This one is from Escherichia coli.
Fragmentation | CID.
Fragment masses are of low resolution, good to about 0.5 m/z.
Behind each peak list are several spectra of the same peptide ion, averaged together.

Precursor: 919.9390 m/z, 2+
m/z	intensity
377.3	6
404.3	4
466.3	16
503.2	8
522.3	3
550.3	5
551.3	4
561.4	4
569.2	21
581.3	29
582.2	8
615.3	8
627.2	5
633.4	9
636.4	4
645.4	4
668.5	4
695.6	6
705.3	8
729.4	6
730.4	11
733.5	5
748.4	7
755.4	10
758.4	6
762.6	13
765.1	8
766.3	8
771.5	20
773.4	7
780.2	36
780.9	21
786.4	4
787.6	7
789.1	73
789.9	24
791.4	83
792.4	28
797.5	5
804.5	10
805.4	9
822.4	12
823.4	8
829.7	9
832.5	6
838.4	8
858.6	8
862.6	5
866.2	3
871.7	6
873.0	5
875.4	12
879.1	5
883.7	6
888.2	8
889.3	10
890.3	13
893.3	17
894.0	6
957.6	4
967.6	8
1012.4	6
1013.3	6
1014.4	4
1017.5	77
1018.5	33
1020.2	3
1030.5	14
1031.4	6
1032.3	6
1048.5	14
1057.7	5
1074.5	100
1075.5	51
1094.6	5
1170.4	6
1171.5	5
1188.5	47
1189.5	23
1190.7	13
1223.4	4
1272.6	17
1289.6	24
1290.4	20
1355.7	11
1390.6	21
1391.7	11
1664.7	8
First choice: YVWTTNGPEPLDYQR
Posterior probability: 99%
Modifications: none
Formula: C84H119N21O26
Explained intensity: 61%
Backbone bonds with an ion: 11 of 14
Source protein: DNA polymerase II (polB, P21189)
Residues: 730-744
Ion assignments:
466.3: y3
581.3: y4
791.4: y6
1017.5: y8
1074.5: y9
1188.5: y10
1289.6: y11
645.4: y11++
1390.6: y12
789.1: y13++
838.4: y14++
550.3: b4
822.4: b7
1048.5: b9
1664.7: b14
773.4: y6-H2O
1272.6: y11-NH3
633.4: b5-H2O
748.4: b6-NH3
1030.5: b9-H2O
1355.7: b12-H2O
522.3: a4
582.2: y4 isotope
792.4: y6 isotope
823.4: b7 isotope
1018.5: y8 isotope
1075.5: y9 isotope
1189.5: y10 isotope
1290.4: y11 isotope
1391.7: y12 isotope